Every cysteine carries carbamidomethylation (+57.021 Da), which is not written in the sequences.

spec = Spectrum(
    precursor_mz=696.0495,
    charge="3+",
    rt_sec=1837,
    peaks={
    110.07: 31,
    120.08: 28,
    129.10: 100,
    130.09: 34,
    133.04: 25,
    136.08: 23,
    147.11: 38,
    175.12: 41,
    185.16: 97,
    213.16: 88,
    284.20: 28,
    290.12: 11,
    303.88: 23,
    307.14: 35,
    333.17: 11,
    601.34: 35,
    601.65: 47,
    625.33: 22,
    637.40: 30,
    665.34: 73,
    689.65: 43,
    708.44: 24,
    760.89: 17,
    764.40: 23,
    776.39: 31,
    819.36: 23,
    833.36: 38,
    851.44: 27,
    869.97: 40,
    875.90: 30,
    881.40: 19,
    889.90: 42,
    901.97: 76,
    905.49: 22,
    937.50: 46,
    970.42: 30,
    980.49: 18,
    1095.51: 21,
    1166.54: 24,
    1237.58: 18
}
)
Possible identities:
1) IVAPGKGILAADESVGSM[Oxidation]AKR (confidence 99%)
Modified residues: oxidation on M18
Molecular formula: C89H156N26O29S
Matched intensity: 54%
Backbone bonds with an ion: 11 of 20
From protein: Fructose-bisphosphate aldolase C (ALDOC, P09972)
Position in protein: 23-43
Measured neutral mass: 2085.127 Da
Stretches of unproven order: I1-V2, P4-K6, G7-L9, G16-K20
Fragment matches:
175.12,y1
185.16,a2
213.16,b2
284.20,b3
333.17,y6++
601.34,y6-CH4SO
601.65,y18+++
625.33,y19+++
665.34,y6
760.89,y15++
764.40,y7
851.44,y8
869.97,y18-CH4SO++
901.97,y18++
905.49,y19-CH4SO++
937.50,y19++
980.49,y9
1095.51,y10
1166.54,y11
1237.58,y12

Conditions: Organism: Homo sapiens. Sample details: material: right atrium biopsy; clinical group: mitral valve regurgitation; fraction: 5. Cleaved with trypsin. Acquisition: HCD on Q Exactive.